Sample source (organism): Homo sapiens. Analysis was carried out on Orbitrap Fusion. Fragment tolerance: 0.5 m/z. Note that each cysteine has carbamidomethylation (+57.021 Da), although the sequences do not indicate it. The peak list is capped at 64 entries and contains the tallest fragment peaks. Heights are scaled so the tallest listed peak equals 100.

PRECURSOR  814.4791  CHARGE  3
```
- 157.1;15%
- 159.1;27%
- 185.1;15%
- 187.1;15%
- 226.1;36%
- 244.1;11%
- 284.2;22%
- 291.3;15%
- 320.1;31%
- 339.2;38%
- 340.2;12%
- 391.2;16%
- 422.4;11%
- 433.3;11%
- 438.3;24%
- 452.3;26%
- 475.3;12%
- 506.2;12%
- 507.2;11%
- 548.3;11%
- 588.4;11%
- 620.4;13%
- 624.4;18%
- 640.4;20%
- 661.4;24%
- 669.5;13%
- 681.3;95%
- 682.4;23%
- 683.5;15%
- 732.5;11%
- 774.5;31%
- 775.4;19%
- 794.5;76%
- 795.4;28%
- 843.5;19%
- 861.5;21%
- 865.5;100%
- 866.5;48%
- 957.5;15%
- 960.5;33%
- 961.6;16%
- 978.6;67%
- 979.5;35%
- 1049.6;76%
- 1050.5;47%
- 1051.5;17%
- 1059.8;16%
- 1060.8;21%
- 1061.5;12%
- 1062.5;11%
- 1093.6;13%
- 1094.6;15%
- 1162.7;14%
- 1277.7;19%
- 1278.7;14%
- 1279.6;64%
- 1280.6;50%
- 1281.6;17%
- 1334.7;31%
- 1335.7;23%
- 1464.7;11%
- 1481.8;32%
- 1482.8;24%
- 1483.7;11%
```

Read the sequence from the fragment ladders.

The neutral mass is 2440.415 Da for the 3+ precursor at m/z 814.4791.

Start at 19.018 (water plus a proton) and follow the y series from the C-terminus:
y 291.3: +272.3 = an unassigned stretch
y 438.3: +147.0 = F
y 624.4: +186.1 = a gap that may be W, or A + D, or E + G, or S + V (this step gives no order)
y 681.3: +56.9 = G
y 794.5: +113.2 = L/I
y 865.5: +71.0 = A
y 978.6: +113.1 = L/I
y 1049.6: +71.0 = A
y 1162.7: +113.1 = L/I
y 1277.7: +115.0 = D
y 1334.7: +57.0 = G
y 1481.8: +147.1 = F
What is left from the last y ion to MH+: 959.6 = an unassigned stretch

b series, read from the N-terminus, beginning at a proton (1.007):
b 187.1: +186.1 = a gap that may be W, or A + D, or E + G, or S + V (this step gives no order)
b 548.3: +361.2 = an unassigned stretch
b 661.4: +113.1 = L/I
b 774.5: +113.1 = L/I
b 861.5: +87.0 = S
b 960.5: +99.0 = V
b 1279.6: +319.1 = a gap that may be R + Y (this step gives no order)

Putting the steps together: [186.1 Da][361.2 Da]LLSVFGDLALALG[186.1 Da]F[272.3 Da]. This is not a full sequence. L stands for leucine or isoleucine, which have the same mass.

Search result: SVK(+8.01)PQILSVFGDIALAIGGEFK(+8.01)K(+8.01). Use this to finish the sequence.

186.1: SV, 186.100 by calculation
361.2: K(+8.01)PQ, 361.221 by calculation
186.1: GE, 186.064 by calculation
272.3: K(+8.01)K(+8.01), 272.218 by calculation
Peptide mass: 2440.416 Da (calculated).

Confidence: 0.99
Assignments:
y8: 865.5
y6: 681.3
y7: 794.5
y10: 1049.6
y9: 978.6
b12: 1279.6
b12 M+1: 1280.6
y8 M+1: 866.5
y10 M+1: 1050.5
y9 M+1: 979.5
b9: 960.5
y14: 1481.8
y13: 1334.7
b7: 774.5
y7 M+1: 795.4
a2: 159.1
b6: 661.4
y3: 438.3
y14 M+1: 1482.8
y13 M+1: 1335.7
y6 M+1: 682.4
y4(2+): 284.2
b8: 861.5
b12(2+): 640.4
b8-18: 843.5
b7 M+1: 775.4
y12: 1277.7
y5: 624.4
b2: 187.1
y2: 291.3
y12 M+1: 1278.7
y11: 1162.7
b5: 548.3
y8(2+): 433.3
b14(2+) or y14-18(2+): 732.5